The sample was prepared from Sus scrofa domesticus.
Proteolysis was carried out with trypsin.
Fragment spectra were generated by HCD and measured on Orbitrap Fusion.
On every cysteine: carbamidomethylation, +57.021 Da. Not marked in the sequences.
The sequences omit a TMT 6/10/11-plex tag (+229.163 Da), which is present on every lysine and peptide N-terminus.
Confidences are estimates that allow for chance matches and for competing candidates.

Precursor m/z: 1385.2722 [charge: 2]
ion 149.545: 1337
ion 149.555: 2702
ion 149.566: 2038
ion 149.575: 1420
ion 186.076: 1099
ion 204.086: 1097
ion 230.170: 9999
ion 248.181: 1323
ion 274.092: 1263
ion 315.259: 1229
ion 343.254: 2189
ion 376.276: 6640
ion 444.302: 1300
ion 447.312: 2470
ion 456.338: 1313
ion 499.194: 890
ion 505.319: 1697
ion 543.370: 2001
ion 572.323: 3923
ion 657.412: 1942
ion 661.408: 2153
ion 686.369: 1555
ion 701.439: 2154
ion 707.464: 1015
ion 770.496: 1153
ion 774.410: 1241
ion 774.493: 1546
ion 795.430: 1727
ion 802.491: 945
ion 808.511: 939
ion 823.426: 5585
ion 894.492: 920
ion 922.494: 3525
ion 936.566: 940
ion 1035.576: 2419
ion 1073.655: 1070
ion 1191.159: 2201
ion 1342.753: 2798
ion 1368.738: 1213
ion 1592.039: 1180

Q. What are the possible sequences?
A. VGADNHVLPLDCVTLQTFLAK [99%]

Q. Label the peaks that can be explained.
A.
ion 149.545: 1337 ?
ion 149.555: 2702 ?
ion 149.566: 2038 ?
ion 149.575: 1420 ?
ion 186.076: 1099 ?
ion 204.086: 1097 ?
ion 230.170: 9999 whole tag
ion 248.181: 1323 ?
ion 274.092: 1263 ?
ion 315.259: 1229 ?
ion 343.254: 2189 ?
ion 376.276: 6640 y1
ion 444.302: 1300 ?
ion 447.312: 2470 y2
ion 456.338: 1313 ?
ion 499.194: 890 ?
ion 505.319: 1697 ?
ion 543.370: 2001 y3-NH3
ion 572.323: 3923 b4
ion 657.412: 1942 ?
ion 661.408: 2153 ?
ion 686.369: 1555 b5
ion 701.439: 2154 ?
ion 707.464: 1015 y4
ion 770.496: 1153 ?
ion 774.410: 1241 ?
ion 774.493: 1546 ?
ion 795.430: 1727 a6
ion 802.491: 945 ?
ion 808.511: 939 y5
ion 823.426: 5585 b6
ion 894.492: 920 a7
ion 922.494: 3525 b7
ion 936.566: 940 y6
ion 1035.576: 2419 b8
ion 1073.655: 1070 ?
ion 1191.159: 2201 ?
ion 1342.753: 2798 ?
ion 1368.738: 1213 ?
ion 1592.039: 1180 ?